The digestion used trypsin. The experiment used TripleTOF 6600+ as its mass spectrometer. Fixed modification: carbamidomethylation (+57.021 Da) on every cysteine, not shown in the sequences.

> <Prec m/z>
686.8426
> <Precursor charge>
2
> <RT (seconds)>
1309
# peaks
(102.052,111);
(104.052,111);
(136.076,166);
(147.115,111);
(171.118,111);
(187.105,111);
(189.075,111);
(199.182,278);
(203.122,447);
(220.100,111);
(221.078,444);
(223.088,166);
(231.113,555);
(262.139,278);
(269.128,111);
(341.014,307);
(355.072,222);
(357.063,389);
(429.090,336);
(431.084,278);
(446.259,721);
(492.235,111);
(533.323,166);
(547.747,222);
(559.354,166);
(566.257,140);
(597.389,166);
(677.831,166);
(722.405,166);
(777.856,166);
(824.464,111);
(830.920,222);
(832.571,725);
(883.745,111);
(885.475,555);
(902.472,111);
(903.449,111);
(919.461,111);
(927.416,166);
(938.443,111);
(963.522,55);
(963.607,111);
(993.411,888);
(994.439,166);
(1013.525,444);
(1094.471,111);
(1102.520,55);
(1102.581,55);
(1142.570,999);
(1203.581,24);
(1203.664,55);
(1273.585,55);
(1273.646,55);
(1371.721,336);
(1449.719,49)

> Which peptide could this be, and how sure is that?
1) VMEQYYIAIDK (99%)

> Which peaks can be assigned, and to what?
* 104.052 = imm M
* 136.076 = imm Y
* 147.115 = y1
* 203.122 = a2
* 231.113 = b2
* 262.139 = y2
* 446.259 = y4
* 559.354 = y5
* 677.831 = p-H2O++
* 722.405 = y6
* 885.475 = y7
* 927.416 = b7
* 1013.525 = y8
* 1142.570 = y9